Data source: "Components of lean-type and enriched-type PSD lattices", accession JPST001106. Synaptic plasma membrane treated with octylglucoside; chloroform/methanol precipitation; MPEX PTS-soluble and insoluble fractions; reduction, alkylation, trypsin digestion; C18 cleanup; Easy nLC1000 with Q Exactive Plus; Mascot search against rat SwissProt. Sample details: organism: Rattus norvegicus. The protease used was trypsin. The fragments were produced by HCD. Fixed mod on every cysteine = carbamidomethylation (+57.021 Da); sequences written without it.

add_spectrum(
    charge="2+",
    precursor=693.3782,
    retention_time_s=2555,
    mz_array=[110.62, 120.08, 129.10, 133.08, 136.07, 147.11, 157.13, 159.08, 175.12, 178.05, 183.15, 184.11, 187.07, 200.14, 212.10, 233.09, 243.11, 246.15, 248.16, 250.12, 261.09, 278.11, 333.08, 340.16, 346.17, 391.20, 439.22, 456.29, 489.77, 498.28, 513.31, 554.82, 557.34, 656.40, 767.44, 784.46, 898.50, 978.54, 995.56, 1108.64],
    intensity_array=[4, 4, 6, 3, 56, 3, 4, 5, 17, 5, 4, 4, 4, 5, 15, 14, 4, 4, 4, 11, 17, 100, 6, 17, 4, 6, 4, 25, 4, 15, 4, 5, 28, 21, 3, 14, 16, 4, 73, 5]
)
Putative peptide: YNLPNQVTPLAR
Conf.: 0.99
Could also be: none
Mods: none; Theoretical neutral mass: 1384.7463 Da; Precursor error: -3.2 ppm; Intensity explained: 85%
Marked peaks:
  278.11 b2
  995.56 y9
  136.07 imm Y
  557.34 y5
  456.29 y4
  656.40 y6
  340.16 int(PNQ)
  175.12 y1
  261.09 b2-NH3
  898.50 y8
  498.28 y9++
  212.10 int(PN)
  784.46 y7
  250.12 a2
  391.20 b3
  1108.64 y10
  554.82 y10++
  246.15 y2
  243.11 int(NQ)
  489.77 y9-NH3++
  184.11 int(PN-CO)
  439.22 int(NLPN)
  767.44 y7-NH3